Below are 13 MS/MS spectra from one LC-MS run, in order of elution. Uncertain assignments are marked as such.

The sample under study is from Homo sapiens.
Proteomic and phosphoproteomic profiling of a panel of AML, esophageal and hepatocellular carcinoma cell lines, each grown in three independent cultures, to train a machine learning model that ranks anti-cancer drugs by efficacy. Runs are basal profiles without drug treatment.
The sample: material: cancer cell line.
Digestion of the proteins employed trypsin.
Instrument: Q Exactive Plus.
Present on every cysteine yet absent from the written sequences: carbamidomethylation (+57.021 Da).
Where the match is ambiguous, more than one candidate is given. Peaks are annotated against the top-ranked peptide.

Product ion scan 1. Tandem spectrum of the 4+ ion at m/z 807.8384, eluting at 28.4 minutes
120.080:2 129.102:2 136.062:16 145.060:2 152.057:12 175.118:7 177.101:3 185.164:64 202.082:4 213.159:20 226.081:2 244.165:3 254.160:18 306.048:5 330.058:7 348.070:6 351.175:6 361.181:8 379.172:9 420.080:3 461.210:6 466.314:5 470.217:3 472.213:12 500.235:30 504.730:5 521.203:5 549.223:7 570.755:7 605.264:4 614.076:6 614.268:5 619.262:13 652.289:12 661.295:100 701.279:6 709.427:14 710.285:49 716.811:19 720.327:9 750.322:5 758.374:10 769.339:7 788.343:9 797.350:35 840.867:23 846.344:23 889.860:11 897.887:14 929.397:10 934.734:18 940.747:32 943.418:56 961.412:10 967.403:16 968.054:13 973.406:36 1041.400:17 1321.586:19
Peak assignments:
175.118 y1 +R
361.181 y3 +GE
720.327 y7
1041.400 y10 +PGS(+79.97)
521.203 y10++
710.285 y14++
846.344 y17++ +GSQ
889.860 y18++ +S
213.159 b2 +LV
466.314 b4 +PR
769.339 b16++
943.418 y10-H3PO4
472.213 y10-H3PO4++
1321.586 y14-H3PO4
661.295 y14-H3PO4++
701.279 y14-H2O++
797.350 y17-H3PO4++
840.867 y18-H3PO4++
897.887 y19-H3PO4++
716.811 b15-H2O++
185.164 a2
145.060 int GS
202.082 int SN
254.160 int PR
379.172 int PGSH
Proposed peptide: LVPRPGS(+79.97)GSSSGSSNSGSQPGSHPGS(+79.97)QSGSGER
P(correct): 20%
Other possibilities: LVPRPGSGS(+79.97)SSGSSNSGSQPGSHPGS(+79.97)QSGSGER - 15%; LVPRPGSGSS(+79.97)SGSSNSGSQPGSHPGS(+79.97)QSGSGER - 15%; LVPRPGSGSSS(+79.97)GSSNSGSQPGSHPGS(+79.97)QSGSGER - 10%; other - 40%

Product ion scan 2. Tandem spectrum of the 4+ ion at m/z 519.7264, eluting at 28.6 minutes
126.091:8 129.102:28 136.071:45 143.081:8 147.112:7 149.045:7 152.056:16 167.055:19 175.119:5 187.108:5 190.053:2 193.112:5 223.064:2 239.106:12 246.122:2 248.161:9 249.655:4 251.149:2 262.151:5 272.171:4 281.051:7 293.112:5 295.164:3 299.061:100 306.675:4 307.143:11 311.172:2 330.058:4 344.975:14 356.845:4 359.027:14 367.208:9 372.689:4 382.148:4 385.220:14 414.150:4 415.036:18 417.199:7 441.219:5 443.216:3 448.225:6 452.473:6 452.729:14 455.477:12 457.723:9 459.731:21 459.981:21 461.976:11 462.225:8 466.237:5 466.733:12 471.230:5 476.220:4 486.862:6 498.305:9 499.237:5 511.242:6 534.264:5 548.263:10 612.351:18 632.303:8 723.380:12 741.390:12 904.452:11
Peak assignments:
147.112 y1 +K
248.161 y2 +T
385.220 y3 +H
193.112 y3++
498.305 y4 +L
249.655 y4++
612.351 y5 +N
306.675 y5++
741.390 y6 +E
904.452 y7 +Y
452.729 y7++
129.102 y1-H2O
367.208 y3-H2O
723.380 y6-H2O
Proposed peptide: TS(+79.97)S(+79.97)KHKEDVYENLHTK
P(correct): 35%
Other possibilities: T(+79.97)S(+79.97)SKHKEDVYENLHTK - 30%; T(+79.97)SS(+79.97)KHKEDVYENLHTK - 25%

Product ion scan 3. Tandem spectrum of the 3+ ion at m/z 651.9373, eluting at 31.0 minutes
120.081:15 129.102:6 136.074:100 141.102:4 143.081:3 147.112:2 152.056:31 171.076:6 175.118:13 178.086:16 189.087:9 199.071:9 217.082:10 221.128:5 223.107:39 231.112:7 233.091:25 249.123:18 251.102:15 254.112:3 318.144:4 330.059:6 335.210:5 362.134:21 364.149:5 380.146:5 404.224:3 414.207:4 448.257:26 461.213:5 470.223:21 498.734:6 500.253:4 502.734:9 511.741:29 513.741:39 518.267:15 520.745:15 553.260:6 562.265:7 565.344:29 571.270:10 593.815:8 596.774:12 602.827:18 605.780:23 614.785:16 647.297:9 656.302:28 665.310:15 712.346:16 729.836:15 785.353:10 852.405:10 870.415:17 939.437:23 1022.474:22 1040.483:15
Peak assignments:
175.118 y1 +R
404.224 y3 +QT
518.267 y4 +N
712.346 y6 +GH
870.415 y8 +GT
251.102 b2 +YS
380.146 b3 +E
500.253 y4-H2O
852.405 y8-H2O
939.437 y9-H3PO4
470.223 y9-H3PO4++
1040.483 y10-H3PO4
520.745 y10-H3PO4++
571.270 y11-H3PO4++
614.785 y12-H3PO4++
665.310 y13-H3PO4++
233.091 b2-H2O
362.134 b3-H2O
223.107 a2
171.076 int TS-H2O
189.087 int TS
199.071 int SE-H2O
217.082 int SE
221.128 int FT-CO
231.112 int FT-H2O
249.123 int FT
364.149 int SEF
120.081 imm(F)
136.074 imm(Y)
Proposed peptide: YSEFTSTTS(+79.97)GTGHNQTR
P(correct): 95%
Other possibilities: nothing close

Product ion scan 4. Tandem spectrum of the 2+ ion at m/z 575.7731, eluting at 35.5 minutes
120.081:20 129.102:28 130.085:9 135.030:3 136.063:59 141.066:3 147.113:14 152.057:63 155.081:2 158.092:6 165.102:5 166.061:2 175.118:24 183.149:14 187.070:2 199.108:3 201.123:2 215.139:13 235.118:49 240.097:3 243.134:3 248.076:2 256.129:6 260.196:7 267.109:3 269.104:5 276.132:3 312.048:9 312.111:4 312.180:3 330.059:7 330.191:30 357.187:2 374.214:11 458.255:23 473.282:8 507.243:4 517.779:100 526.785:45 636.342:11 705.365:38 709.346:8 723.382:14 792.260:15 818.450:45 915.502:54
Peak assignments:
175.118 y1 +R
374.214 y3 +AQ
473.282 y4 +V
636.342 y5 +Y
507.243 y8++ +PLS(+79.97)
235.118 b2 +HP
158.092 y1-NH3
357.187 y3-NH3
705.365 y6-H3PO4
818.450 y7-H3PO4
915.502 y8-H3PO4
458.255 y8-H3PO4++
330.191 b3-H2O
526.785 parent-H3PO4++
Proposed peptide: HPLS(+79.97)YVAQR
P(correct): 99%
Other possibilities: nothing close

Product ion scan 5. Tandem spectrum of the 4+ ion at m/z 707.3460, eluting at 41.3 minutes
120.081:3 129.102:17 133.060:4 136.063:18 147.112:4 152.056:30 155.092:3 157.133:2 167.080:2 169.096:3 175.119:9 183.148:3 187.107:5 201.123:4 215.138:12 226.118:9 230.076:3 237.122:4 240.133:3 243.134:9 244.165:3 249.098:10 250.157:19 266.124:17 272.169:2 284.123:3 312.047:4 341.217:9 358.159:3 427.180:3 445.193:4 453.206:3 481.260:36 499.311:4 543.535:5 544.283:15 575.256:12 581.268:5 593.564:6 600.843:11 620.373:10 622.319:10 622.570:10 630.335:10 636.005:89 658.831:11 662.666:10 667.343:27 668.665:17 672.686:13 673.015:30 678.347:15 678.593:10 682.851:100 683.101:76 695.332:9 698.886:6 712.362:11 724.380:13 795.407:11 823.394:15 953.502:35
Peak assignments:
175.119 y1 +R
499.311 y4 +RPA
250.157 y4++
544.283 y10++
481.260 y13+++ +PTR
668.665 y18+++
243.134 b2 +LE
358.159 b3 +D
445.193 b4 +S
695.332 b6 +LH
823.394 b7 +Q
953.502 y18-H3PO4++
427.180 b4-H2O
215.138 a2
667.343 a6
682.851 parent-H3PO4++++
453.206 int DSLH
120.081 imm(F)
683.101 parent-H3PO4++++ isotope
Proposed peptide: LEDSLHQPLQGS(+79.97)PTRPASAFDRPAR
P(correct): 80%
Other possibilities: LEDSLHQPLQGSPT(+79.97)RPASAFDRPAR - 10%; other - 10%

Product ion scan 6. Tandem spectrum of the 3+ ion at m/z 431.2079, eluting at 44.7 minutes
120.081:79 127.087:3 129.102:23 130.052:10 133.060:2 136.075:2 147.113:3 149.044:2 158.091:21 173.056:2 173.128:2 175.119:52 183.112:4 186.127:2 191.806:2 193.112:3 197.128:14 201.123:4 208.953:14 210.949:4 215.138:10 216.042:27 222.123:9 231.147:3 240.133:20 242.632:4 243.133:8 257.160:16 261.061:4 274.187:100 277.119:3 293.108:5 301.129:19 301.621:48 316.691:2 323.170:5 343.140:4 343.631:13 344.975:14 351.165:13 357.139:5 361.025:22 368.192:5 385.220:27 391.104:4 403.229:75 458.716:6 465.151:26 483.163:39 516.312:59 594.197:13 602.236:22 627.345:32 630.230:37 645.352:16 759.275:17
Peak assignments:
175.119 y1 +R
274.187 y2 +V
403.229 y3 +E
516.312 y4 +L
645.352 y5 +E
257.160 b2 +QK
158.091 y1-NH3
385.220 y3-H2O
193.112 y3-H2O++
627.345 y5-H2O
240.133 b2-NH3
120.081 b2-H2O++
483.163 b3-NH3
630.230 b4-NH3
759.275 b5-NH3
215.138 int EL-CO
243.133 int EL
277.119 int FE
391.104 int Y(+79.97)F
136.075 imm(Y)
216.042 imm(Y(ph))
Proposed peptide: QKY(+79.97)FELEVR
P(correct): 99%
Other possibilities: nothing close

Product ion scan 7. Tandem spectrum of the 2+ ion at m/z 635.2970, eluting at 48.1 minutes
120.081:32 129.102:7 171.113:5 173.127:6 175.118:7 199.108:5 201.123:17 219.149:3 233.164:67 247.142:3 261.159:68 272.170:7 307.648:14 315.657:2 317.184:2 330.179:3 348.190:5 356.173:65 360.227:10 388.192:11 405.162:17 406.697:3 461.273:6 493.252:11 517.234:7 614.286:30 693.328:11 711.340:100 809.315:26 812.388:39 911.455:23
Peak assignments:
175.118 y1 +R
809.315 y7
405.162 y7++
261.159 b2 +LF
360.227 b3 +V
461.273 b4 +T
388.192 y4-H3PO4
517.234 y5-H3PO4
614.286 y6-H3PO4
307.648 y6-H3PO4++
711.340 y7-H3PO4
356.173 y7-H3PO4++
812.388 y8-H3PO4
406.697 y8-H3PO4++
911.455 y9-H3PO4
233.164 a2
171.113 int TP-CO
173.127 int VT-CO
199.108 int TP
201.123 int VT
219.149 int FV-CO
247.142 int FV
330.179 int FVT-H2O
348.190 int FVT
120.081 imm(F)
Proposed peptide: LFVTPPEGSS(+79.97)R
P(correct): 50%
Other possibilities: LFVTPPEGS(+79.97)SR - 45%

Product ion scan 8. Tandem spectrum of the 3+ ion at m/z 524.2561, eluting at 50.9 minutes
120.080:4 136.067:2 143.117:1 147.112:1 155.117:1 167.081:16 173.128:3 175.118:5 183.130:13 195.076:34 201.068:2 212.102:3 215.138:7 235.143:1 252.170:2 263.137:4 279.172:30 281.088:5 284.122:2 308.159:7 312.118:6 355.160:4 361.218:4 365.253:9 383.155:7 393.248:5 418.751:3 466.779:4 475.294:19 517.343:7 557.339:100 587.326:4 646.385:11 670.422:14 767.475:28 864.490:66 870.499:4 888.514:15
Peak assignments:
147.112 y1 +K
517.343 y4 +TLR
646.385 y5 +E
888.514 y7 +EI
587.326 y10++ +DAV
870.499 y7-H2O
201.068 b2-H3PO4
Proposed peptide: MS(+79.97)VDAVEIETLRK
P(correct): 90%
Other possibilities: nothing close

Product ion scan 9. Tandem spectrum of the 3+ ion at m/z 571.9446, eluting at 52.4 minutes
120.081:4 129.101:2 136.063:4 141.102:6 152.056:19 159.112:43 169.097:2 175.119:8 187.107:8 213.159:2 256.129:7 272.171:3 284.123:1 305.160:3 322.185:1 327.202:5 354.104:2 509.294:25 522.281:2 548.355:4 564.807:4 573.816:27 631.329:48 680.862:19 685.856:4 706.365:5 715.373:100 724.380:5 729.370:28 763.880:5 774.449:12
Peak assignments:
175.119 y1 +R
322.185 y2 +F
548.355 y4 +LI
774.449 y6 +PE
509.294 y8++ +SR
573.816 y9++ +E
631.329 y10++ +D
680.862 y11++ +V
187.107 b2 +SV
354.104 b3 +S(+79.97)
305.160 y2-NH3
564.807 y9-H2O++
715.373 y12-H3PO4++
169.097 b2-H2O
256.129 b3-H3PO4
159.112 a2
120.081 imm(F)
Proposed peptide: SVS(+79.97)VDESRPELIFR
P(correct): 95%
Other possibilities: nothing close

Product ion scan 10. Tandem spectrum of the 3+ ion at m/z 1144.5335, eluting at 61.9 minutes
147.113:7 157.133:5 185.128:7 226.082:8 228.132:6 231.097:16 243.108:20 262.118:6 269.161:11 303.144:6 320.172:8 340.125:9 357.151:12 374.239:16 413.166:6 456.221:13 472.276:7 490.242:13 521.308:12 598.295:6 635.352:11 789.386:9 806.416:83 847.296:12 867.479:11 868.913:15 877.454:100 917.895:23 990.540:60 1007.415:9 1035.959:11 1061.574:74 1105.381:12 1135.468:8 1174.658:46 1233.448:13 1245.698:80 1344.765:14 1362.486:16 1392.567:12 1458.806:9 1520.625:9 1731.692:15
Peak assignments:
147.113 y1 +K
374.239 y3 +NL
521.308 y4 +F
635.352 y5 +N
806.416 y7 +GN
877.454 y8 +A
990.540 y9 +I
1061.574 y10 +A
1174.658 y11 +L
1245.698 y12 +A
1344.765 y13 +V
1458.806 y14 +N
320.172 b2 +YR
847.296 b7
1105.381 b9 +EE
1233.448 b10 +Q
1362.486 b11 +E
1731.692 b16
789.386 y7-NH3
303.144 b2-NH3
490.242 b4-H3PO4
1007.415 b9-H3PO4
1135.468 b10-H3PO4
1392.567 b13-H3PO4
1520.625 b15-H3PO4
157.133 int AI-CO
185.128 int AI
228.132 int IN
243.108 int NQ
262.118 int NF
357.151 int NQN
456.221 int NQNV
Proposed peptide: YRTS(+79.97)GSDEEQEGAGAINQNVALAIAGNNFNLK
P(correct): 50%
Other possibilities: YRT(+79.97)SGSDEEQEGAGAINQNVALAIAGNNFNLK - 30%; YRTSGS(+79.97)DEEQEGAGAINQNVALAIAGNNFNLK - 20%

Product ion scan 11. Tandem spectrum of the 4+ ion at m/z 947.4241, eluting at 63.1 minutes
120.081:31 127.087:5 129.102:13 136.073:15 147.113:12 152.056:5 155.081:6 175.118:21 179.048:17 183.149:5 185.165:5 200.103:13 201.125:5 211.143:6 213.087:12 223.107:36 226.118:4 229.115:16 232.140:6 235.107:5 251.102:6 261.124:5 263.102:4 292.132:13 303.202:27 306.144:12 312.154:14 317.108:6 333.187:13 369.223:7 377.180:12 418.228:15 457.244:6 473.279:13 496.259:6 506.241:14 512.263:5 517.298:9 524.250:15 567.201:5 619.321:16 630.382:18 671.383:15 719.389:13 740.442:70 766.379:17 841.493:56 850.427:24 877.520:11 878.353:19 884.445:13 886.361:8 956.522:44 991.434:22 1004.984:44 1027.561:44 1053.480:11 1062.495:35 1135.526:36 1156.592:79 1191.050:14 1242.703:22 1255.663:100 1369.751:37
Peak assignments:
147.113 y1 +K
303.202 y3 +GV
418.228 y4 +D
517.298 y5 +V
630.382 y6 +L
1242.703 y12
884.445 y17++
251.102 b2 +SY
567.201 b5 +NDS
878.353 b8 +PDV
991.434 b9 +I
129.102 y1-H2O
1004.984 y20-H3PO4++
1062.495 y21-H3PO4++
223.107 a2
312.154 int PDV
317.108 int NDS
120.081 imm(F)
136.073 imm(Y)
Proposed peptide: SYNDSPDVIVEAQFDGS(+79.97)DSEDGHGITQNVLVDGVK
P(correct): 85%
Other possibilities: SYNDSPDVIVEAQFDGSDS(+79.97)EDGHGITQNVLVDGVK - 5%

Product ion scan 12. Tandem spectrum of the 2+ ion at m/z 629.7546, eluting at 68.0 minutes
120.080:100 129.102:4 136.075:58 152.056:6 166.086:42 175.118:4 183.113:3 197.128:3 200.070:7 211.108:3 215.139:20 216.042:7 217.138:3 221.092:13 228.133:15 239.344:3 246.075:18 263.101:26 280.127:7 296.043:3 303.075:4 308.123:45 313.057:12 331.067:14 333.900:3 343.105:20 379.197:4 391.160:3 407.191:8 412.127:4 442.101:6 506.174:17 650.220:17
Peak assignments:
166.086 y1 +F
280.127 y2 +N
308.123 b3 +SGY
407.191 b4 +V
650.220 b5 +Y(+79.97)
263.101 y2-NH3
379.197 a4
221.092 int GY
228.133 int LN
303.075 int Y(+79.97)S-CO
313.057 int Y(+79.97)S-H2O
331.067 int Y(+79.97)S
343.105 int VY(+79.97)
120.080 imm(F)
136.075 imm(Y)
216.042 imm(Y(ph))
Proposed peptide: SGYVY(+79.97)SELNF
P(correct): 85%
Other possibilities: SGYVYS(+79.97)ELNF - 15%

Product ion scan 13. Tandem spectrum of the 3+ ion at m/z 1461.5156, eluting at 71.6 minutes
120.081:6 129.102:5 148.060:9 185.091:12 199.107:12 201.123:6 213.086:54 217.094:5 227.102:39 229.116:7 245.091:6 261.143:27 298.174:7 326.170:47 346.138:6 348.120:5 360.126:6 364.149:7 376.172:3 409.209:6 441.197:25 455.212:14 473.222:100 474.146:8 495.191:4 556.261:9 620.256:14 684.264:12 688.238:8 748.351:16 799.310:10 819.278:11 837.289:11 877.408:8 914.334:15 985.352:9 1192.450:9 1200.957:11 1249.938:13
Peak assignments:
148.060 y1 +E
261.143 y2 +L
376.172 y3 +D
473.222 y4 +P
620.256 y5 +M(+15.99)
748.351 y6 +K
364.149 b3 +FSE
495.191 b4 +M
985.352 b8
455.212 y4-H2O
556.261 y5-CH4SO
217.094 b2-H2O
346.138 b3-H2O
837.289 b7-NH3
185.091 int PD-CO
199.107 int PE-CO
201.123 int DL-CO
213.086 int PD
227.102 int PE
229.116 int DL
326.170 int DLP
348.120 int SEM
441.197 int PEVD
120.081 imm(F)
Proposed peptide: FSEMMNNMGGDEDVDLPEVDGADDDS(+79.97)QDS(+79.97)DDEKM(+15.99)PDLE
P(correct): 90%
Other possibilities: nothing close